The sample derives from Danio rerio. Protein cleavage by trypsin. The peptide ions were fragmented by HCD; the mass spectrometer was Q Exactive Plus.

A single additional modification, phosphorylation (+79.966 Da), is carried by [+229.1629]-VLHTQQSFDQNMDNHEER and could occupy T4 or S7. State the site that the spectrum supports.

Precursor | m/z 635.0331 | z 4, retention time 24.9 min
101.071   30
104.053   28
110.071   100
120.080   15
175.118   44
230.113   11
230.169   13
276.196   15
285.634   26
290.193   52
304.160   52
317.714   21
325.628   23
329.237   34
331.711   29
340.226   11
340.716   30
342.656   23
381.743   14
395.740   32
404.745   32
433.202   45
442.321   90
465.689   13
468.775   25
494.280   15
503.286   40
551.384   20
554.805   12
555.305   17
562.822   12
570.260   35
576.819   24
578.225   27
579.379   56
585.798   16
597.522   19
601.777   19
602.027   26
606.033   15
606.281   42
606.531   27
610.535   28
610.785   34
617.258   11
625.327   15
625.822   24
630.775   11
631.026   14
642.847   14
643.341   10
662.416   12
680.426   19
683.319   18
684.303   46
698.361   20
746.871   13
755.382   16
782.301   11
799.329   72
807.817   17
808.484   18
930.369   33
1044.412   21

Agreement with b4 2+ at 340.716, b5 2+ at 404.745 and b6 2+ at 468.775 is found for S7 but not for T4. The modification resides on S7; written in full, [+229.1629]-VLHTQQS[+79.9663]FDQNMDNHEER.

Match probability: 99%
Peaks accounted for: {"110.071": "H immonium", "442.321": "b2", "799.329": "y6", "579.379": "b3", "290.193": "b3 2+", "304.160": "y2", "684.303": "y5", "433.202": "y3", "175.118": "y1", "503.286": "b7-H3PO4 2+", "570.260": "y4", "610.785": "parent-H3PO4 4+ isotope", "329.237": "b1", "930.369": "y7", "395.740": "b5-H2O 2+", "404.745": "b5 2+", "101.071": "Q immonium", "340.716": "b4 2+", "331.711": "b4-H2O 2+", "610.535": "parent-H3PO4 4+", "104.053": "M immonium", "578.225": "y9-NH3 2+", "285.634": "y4 2+", "468.775": "b6 2+", "576.819": "b8-H3PO4 2+", "342.656": "y5 2+", "1044.412": "y8", "698.361": "b10-H3PO4 2+", "551.384": "a3", "680.426": "b4", "808.484": "b5", "683.319": "b9 2+", "755.382": "b11-H3PO4 2+", "120.080": "F immonium", "631.026": "parent-NH3 4+ isotope", "465.689": "y7 2+", "230.169": "intact tag", "662.416": "b4-H2O", "230.113": "TQ internal", "782.301": "y6-NH3", "630.775": "parent-NH3 4+"}